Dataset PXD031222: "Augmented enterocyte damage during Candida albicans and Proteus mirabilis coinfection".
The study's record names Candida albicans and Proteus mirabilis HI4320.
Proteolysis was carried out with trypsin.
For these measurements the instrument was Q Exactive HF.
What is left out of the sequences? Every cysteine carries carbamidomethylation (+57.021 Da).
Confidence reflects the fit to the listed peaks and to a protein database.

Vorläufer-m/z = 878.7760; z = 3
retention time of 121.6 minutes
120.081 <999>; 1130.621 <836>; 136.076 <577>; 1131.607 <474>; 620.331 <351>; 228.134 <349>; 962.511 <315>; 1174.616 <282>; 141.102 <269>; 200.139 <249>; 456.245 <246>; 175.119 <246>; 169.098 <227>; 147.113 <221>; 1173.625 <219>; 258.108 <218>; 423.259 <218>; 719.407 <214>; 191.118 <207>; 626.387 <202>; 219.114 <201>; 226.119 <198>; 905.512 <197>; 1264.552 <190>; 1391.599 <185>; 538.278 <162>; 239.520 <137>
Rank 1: AFVSNHYDSLEQLPAGSVVGTSSLR - good
Mods: none
Calculated mass: 2633.3085 Da
Error: -0.9 ppm
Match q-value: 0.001
Neutral mass: 2633.306 Da
Residues whose order the peaks leave open: A1-F2, V3-Q12, P14-A15, S17-V18, G20-L24
Assignments: Imm-F = 120.08, Imm-Y = 136.08, internal PA-CO = 141.10, internal PA = 169.10, y1 = 175.12, a2 = 191.12, b2 = 219.11, internal PAG = 226.12, internal EQ = 258.11, y6 = 620.33, y7 = 719.41, y9 = 905.51, y10 = 962.51, y12 = 1130.62, b12 = 1391.60